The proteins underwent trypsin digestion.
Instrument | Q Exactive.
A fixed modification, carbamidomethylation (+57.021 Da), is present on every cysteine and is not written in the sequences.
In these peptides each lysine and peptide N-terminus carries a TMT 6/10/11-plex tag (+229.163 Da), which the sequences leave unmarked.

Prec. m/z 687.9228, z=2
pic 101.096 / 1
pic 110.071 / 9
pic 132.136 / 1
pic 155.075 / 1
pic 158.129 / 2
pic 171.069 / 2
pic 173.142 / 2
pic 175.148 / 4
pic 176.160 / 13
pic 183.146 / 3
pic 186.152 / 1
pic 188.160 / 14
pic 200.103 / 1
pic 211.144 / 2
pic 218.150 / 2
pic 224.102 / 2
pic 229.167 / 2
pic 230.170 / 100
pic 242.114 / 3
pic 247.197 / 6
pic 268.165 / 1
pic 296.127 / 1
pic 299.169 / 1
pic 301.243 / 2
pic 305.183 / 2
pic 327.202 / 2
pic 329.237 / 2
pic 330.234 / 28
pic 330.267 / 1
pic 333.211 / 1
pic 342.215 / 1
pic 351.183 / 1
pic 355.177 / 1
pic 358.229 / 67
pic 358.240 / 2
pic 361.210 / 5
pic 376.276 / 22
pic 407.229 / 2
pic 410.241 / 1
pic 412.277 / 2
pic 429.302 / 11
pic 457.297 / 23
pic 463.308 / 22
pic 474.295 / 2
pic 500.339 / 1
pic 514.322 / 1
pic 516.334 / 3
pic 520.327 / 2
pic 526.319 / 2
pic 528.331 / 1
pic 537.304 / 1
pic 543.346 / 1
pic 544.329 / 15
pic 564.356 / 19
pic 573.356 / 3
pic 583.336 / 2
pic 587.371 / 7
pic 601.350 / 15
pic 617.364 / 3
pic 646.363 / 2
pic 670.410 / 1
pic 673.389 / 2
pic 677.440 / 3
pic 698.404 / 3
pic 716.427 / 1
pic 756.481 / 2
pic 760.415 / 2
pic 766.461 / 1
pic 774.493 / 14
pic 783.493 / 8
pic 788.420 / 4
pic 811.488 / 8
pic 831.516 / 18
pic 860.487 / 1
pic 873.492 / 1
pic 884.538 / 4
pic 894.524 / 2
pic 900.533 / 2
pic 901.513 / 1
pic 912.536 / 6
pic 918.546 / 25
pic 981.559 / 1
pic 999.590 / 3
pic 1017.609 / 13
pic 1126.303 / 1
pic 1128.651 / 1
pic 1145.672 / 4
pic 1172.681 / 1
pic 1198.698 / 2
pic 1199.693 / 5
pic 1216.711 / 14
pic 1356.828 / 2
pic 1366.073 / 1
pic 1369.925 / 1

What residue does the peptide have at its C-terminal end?
K = lysine.

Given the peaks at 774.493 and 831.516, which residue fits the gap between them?
The step is 57.023; glycine (G) has residue mass 57.021 and matches it.

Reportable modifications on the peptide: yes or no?
None to report.

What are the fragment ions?
| m/z | ion |
|---|---|
| 211.144 | internal PL |
| 224.102 | internal SGP-H2O |
| 230.170 | cleaved tag |
| 242.114 | internal SGP |
| 268.165 | internal GPL |
| 330.234 | a(1)+ |
| 358.229 | b(1)+ |
| 376.276 | y(1)+ |
| 429.302 | a(2)+ |
| 457.297 | b(2)+ |
| 463.308 | y(2)+ |
| 516.334 | a(3)+ |
| 526.319 | b(3)-H2O+ |
| 544.329 | b(3)+ |
| 564.356 | y(3)+ |
| 573.356 | a(4)+ |
| 583.336 | b(4)-H2O+ |
| 601.350 | b(4)+ |
| 670.410 | a(5)+ |
| 677.440 | y(4)+ |
| 698.404 | b(5)+ |
| 756.481 | y(5)-H2O+ |
| 774.493 | y(5)+ |
| 783.493 | a(6)+ |
| 811.488 | b(6)+ |
| 831.516 | y(6)+ |
| 884.538 | a(7)+ |
| 894.524 | b(7)-H2O+ |
| 900.533 | y(7)-H2O+ |
| 901.513 | y(7)-NH3+ |
| 912.536 | b(7)+ |
| 918.546 | y(7)+ |
| 981.559 | b(8)-H2O+ |
| 1017.609 | y(8)+ |

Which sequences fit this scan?
QVSGPLTSK [confident, 99%]